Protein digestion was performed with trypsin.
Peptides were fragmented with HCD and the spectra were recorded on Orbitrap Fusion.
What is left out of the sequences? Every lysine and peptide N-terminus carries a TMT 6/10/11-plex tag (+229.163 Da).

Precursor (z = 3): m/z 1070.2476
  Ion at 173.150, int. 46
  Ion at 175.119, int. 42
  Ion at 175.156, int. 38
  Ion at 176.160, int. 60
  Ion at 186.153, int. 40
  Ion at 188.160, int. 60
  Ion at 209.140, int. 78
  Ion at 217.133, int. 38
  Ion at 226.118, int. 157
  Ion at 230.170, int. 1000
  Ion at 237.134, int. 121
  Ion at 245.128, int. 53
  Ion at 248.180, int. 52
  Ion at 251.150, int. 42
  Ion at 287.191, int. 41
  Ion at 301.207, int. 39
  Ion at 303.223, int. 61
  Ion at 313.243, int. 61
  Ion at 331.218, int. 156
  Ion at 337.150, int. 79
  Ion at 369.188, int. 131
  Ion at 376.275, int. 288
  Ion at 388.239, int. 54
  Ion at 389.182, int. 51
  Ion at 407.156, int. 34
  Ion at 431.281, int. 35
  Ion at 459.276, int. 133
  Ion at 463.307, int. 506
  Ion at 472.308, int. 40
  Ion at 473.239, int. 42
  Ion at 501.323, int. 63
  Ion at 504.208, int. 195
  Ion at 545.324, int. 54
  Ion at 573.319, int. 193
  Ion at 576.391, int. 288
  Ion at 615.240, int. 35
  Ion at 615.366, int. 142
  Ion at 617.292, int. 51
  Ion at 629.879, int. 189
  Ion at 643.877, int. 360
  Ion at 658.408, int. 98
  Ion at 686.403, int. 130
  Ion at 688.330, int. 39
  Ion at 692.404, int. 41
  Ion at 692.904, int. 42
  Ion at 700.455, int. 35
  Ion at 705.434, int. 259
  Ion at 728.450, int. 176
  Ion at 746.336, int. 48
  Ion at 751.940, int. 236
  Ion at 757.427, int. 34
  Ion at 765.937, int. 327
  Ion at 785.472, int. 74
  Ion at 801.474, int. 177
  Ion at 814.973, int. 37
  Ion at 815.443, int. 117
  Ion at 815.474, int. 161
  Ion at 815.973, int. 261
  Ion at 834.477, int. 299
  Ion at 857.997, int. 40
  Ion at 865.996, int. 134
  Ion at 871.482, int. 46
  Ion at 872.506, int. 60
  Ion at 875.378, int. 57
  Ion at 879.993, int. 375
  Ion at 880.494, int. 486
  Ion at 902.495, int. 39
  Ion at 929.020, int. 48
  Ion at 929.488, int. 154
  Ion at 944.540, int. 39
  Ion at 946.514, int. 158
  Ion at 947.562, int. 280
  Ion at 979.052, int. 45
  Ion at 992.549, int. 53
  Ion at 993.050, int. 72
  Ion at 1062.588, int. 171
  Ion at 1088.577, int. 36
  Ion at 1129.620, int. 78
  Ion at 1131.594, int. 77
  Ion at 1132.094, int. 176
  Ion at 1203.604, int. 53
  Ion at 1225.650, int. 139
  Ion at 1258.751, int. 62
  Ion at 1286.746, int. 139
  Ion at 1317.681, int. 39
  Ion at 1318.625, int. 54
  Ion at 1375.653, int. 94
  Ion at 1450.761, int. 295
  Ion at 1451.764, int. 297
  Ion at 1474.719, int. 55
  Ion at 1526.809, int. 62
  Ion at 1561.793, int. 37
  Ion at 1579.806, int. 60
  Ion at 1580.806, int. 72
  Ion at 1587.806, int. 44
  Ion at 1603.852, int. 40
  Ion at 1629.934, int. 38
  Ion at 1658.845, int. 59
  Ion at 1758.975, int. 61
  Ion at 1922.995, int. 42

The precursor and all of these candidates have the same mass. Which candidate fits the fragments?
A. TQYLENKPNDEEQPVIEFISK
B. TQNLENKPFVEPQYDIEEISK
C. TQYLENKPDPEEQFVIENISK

B = TQNLENKPFVEPQYDIEEISK. The b and y ions that match come to 5 for A, 27 for B and 5 for C.

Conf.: high
Assigned peaks: int(PF-CO) at 217.133 | int(PQ) at 226.118 | tag ion at 230.170 | int(PF) at 245.128 | a1 at 303.223 | b1 at 331.218 | y1 at 376.275 | int(PQY) at 389.182 | int(QYD) at 407.156 | a2 at 431.281 | b2 at 459.276 | y2 at 463.307 | int(NK) at 472.308 | int(PFVE) at 473.239 | int(PQYD) at 504.208 | a3 at 545.324 | b3 at 573.319 | y3 at 576.391 | int(PQYDI) at 617.292 | b7++ at 643.877 | a4 at 658.408 | b4 at 686.403 | b8++ at 692.404 | b8++ isotope at 692.904 | y4 at 705.434 | int(PQYDIE) at 746.336 | b9-NH3++ at 757.427 | b9++ at 765.937 | b5 at 815.443 | b10++ at 815.474 | b10++ isotope at 815.973 | y5 at 834.477 | b11-NH3++ at 871.482 | b11++ at 879.993 | b11++ isotope at 880.494 | b6 at 929.488 | y6 at 947.562 | b13++ at 992.549 | b13++ isotope at 993.050 | y7 at 1062.588 | b15++ at 1131.594 | b15++ isotope at 1132.094 | y8 at 1225.650 | a7 at 1258.751 | b7 at 1286.746 | y10 at 1450.761 | y10 isotope at 1451.764 | y11-H2O at 1561.793 | y11 at 1579.806 | y11 isotope at 1580.806 | b10 at 1629.934 | b11 at 1758.975 | y14 at 1922.995